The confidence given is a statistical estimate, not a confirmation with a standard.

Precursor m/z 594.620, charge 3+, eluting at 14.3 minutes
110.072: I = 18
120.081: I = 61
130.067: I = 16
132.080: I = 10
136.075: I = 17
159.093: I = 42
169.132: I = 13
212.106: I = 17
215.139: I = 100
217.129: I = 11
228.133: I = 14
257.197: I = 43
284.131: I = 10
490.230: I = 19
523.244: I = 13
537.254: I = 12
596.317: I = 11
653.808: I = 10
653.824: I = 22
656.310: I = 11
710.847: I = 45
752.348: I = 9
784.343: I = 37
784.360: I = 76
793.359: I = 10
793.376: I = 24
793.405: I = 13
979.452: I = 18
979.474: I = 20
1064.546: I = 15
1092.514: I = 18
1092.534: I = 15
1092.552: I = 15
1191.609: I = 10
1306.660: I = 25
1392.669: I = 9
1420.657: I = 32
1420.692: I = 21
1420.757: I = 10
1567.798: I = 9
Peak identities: 215.14 y2; 228.13 b2; 656.31 b5; 793.38 b6; 979.45 b7; 490.23 b7++; 1092.53 b8; 1191.61 b9; 596.32 b9++; 1306.66 b10; 653.82 b10++; 1420.69 b11; 710.85 b11++; 784.36 b12++; 1064.55 a8; 1392.67 a11; 110.07 immonium H; 136.08 immonium Y; 159.09 immonium W
ID: LNYQHHWIVDNM(ox)PV (0.99)
Elemental formula: C81H116N22O22S
Share of listed intensity explained: 57%
Backbone bonds with an ion: 9 of 13
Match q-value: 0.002
Species: Homo sapiens
Observed mass: 1780.838 Da
Order not shown by the fragments: L1-N2, Y3-H5, P13-V14

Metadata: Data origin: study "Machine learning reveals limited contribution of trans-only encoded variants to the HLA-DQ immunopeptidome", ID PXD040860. Sample organism: Homo sapiens. Conditions of this sample: run type: fraction series; strain: IHW09004; material: HLA-homozygous B lymphoblastoid cells; medium: RPMI with 15% fetal bovine serum and sodium pyruvate; extract: HLA-DQ-bound peptides (SPVL3 antibody affinity eluate); fraction: RP-HPLC fraction 23. Proteolytic digestion was not part of the sample preparation. Acquisition was done on TripleTOF 5600.